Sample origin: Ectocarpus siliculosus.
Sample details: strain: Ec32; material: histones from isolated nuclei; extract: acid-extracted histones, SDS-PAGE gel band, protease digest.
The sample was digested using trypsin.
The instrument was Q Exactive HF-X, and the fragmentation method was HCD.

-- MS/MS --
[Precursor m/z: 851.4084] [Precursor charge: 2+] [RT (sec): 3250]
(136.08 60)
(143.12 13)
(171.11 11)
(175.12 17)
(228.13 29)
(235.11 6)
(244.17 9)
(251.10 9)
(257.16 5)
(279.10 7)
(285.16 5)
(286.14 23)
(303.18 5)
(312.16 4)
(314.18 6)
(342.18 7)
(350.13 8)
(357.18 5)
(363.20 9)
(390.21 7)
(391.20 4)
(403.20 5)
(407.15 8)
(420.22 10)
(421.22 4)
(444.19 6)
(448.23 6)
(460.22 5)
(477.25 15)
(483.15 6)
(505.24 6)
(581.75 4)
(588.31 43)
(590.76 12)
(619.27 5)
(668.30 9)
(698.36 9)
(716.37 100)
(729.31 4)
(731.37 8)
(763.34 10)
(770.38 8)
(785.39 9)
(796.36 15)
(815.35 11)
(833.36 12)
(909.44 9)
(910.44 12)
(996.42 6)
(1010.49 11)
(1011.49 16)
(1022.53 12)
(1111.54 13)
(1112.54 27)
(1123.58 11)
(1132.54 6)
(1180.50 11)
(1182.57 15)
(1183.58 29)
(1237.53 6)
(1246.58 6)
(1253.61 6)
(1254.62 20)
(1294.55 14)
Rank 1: GIDYAATTIQSNYER (prob. 0.99)
Formula: C73H112N20O27
Cleavages seen: 10 of 14
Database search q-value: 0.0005
Protein: Manganese stabilising protein (PsbO, D8LG03)
Location: 177-191
Termini: one end was not made by the enzyme
Stretches of unproven order: G1-I2, S11-E14
Fragment annotation: 136.08: imm Y | 143.12: a2 | 171.11: b2 | 175.12: y1 | 286.14: b3 | 350.13: DYA internal | 407.15: NYE internal | 668.30: y5 | 796.36: y6 | 909.44: y7 | 1010.49: y8 | 1111.54: y9 | 1182.57: y10 | 1253.61: y11